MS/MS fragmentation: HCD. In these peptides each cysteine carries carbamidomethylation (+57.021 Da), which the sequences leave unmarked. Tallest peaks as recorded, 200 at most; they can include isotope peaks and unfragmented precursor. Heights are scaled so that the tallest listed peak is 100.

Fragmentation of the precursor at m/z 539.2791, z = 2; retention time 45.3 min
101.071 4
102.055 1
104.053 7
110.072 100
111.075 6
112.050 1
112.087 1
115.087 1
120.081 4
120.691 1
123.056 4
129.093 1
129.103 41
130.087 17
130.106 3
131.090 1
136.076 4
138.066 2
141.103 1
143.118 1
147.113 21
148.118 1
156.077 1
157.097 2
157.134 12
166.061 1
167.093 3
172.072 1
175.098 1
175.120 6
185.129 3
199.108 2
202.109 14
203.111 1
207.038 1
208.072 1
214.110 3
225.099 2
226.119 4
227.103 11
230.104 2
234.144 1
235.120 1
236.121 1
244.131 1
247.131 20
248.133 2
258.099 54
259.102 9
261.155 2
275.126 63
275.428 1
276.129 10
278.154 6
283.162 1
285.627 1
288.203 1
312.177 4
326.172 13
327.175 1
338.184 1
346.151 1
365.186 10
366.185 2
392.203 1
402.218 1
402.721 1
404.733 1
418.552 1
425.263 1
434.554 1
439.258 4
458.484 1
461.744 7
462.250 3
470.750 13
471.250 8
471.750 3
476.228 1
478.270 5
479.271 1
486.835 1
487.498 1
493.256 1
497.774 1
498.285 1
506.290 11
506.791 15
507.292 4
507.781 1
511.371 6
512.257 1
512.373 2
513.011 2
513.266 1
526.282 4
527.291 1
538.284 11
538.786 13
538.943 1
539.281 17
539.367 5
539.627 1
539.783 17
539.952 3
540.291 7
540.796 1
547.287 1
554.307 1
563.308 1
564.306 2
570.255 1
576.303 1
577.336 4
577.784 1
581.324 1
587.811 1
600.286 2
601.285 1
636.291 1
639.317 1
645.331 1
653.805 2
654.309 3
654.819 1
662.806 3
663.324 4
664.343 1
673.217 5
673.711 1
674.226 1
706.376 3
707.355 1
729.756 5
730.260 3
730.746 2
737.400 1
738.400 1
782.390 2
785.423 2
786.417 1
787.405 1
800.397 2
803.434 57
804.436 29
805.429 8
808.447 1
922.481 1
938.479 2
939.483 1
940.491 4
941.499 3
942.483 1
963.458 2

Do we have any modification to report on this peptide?
Yes. The peptide carries the following: deamidation on Q4.

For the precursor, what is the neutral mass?
With 1.00728 as the proton mass, (m/z − 1.00728) × 2 = 1076.544 Da.

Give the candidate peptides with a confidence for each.
1) HHPQ[+0.9840]VLSMK - very high

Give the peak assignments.
110.072 = Imm-H; 275.126 = b2; 803.434 = y7; 129.103 = y1-H2O; 804.436 = y7 iso1; 147.113 = y1; 247.131 = a2; 130.087 = y1-NH3; 539.281 = prec(2+); 539.783 = prec(2+) iso1; 326.172 = int. PQ[+0.9840]V; 470.750 = y8(2+); 227.103 = int. PQ[+0.9840]; 365.186 = y3; 276.129 = b2 iso1; 471.250 = y8(2+) iso1; 461.744 = y8-H2O(2+); 104.053 = Imm-M; 278.154 = y2; 111.075 = Imm-H iso1; 478.270 = y4; 940.491 = y8; 577.336 = y5; 439.258 = int. PQ[+0.9840]VL; 471.750 = y8(2+) iso2; 941.499 = y8 iso1; 706.376 = y6; 130.106 = y1-H2O iso1; 462.250 = y8-H2O(2+) iso1; 248.133 = a2 iso1; 199.108 = int. PQ[+0.9840]-CO; 600.286 = b5; 782.390 = b7-H2O; 785.423 = y7-H2O; 800.397 = b7; 235.120 = int. HP; 479.271 = y4 iso1; 601.285 = b5 iso1; 402.218 = y7(2+); 922.481 = y8-H2O; 131.090 = y1-NH3 iso1; 327.175 = int. PQ[+0.9840]V iso1; 148.118 = y1 iso1

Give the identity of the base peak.
Ion Imm-H is the peak at m/z 110.072: the immonium ion of histidine.

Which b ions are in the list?
b2, b5 and b7.

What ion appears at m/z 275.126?
Ion b2 is the peak at m/z 275.126: the first 2 residues (HH), charge 1+.